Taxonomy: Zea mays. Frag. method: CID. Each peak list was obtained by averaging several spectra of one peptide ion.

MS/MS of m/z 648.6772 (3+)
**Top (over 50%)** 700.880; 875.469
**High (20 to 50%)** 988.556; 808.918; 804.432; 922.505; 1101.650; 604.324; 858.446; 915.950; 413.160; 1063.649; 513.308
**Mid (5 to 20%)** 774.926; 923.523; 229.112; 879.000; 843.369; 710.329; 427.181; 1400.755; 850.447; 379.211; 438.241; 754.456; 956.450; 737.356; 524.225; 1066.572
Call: IDVSEPDSILATVEEAKK 99%
Molecular formula: C84H142N20O32 | Calculated mass: 1943.0099 Da | Explained intensity: 68% | Bonds covered: 9 of 17 | Order not shown by the fragments: S4-E5, P6-S8, T12-V13, E14-K18
What each peak is:
y5 604.324
y7 804.432
y8 875.469
y8 2+ 438.241
y9 988.556
y10 1101.650
y13 1400.755
y13 2+ 700.880
y15 2+ 808.918
y16 2+ 858.446
y17 2+ 915.950
b2 229.112
b8 843.369
b9 956.450